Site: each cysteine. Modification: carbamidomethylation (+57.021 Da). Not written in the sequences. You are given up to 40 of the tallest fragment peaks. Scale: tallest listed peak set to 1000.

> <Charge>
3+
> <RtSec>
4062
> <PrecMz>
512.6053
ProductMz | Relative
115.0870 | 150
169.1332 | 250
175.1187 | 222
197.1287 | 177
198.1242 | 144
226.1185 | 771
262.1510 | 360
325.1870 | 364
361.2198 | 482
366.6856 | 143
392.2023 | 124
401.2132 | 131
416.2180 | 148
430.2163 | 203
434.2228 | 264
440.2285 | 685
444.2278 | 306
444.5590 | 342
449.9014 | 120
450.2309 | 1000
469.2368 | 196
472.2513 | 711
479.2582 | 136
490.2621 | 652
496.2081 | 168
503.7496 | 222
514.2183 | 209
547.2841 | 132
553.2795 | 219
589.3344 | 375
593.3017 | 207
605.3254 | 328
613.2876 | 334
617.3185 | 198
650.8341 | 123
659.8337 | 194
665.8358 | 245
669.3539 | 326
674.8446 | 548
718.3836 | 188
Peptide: VPQVSTPTLVEVSR plus an aluminium ion in place of three protons (+23.958 Da), site not determined
Est. probability: 90%
Neutral mass: 1534.794 Da
Assignments: 361.2198 y3 | 325.1870 b3 | 262.1510 y2 | 613.2876 y5 | 169.1332 a2 | 175.1187 y1 | 514.2183 y4 | 197.1287 b2 | 496.2081 y4-H2O

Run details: The sample originates from Homo sapiens. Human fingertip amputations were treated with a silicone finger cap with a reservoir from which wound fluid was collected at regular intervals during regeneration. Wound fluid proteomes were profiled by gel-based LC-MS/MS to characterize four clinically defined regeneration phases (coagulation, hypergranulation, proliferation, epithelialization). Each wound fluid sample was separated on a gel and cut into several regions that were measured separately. Digestion: trypsin. Spectrometer: Q Exactive HF.